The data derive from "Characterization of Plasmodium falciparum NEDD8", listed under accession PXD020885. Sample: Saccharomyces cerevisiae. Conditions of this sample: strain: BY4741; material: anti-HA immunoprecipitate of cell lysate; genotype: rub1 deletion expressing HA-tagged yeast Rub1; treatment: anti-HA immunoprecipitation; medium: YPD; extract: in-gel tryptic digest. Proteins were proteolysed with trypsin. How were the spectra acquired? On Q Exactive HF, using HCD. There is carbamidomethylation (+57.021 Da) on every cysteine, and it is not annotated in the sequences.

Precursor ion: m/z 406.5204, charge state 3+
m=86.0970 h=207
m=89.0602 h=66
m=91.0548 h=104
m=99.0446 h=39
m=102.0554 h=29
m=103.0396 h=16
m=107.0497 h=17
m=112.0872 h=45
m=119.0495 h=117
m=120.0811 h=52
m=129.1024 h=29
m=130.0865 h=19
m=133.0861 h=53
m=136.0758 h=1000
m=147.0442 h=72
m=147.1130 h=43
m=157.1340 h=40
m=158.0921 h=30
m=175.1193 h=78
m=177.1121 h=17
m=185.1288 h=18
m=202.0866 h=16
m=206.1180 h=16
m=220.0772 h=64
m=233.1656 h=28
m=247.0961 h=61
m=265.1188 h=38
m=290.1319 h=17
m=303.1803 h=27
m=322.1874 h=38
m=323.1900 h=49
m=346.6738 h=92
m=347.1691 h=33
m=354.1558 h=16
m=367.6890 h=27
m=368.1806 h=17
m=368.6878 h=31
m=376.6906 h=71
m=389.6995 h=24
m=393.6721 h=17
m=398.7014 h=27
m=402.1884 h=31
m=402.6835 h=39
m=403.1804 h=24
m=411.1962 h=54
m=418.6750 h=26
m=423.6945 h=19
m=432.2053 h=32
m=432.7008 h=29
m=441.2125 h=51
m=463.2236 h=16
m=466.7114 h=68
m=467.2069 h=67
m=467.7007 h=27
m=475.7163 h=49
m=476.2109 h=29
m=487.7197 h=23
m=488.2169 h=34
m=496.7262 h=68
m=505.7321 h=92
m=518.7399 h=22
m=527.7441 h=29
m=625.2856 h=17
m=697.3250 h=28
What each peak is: none
Peptide call: unknown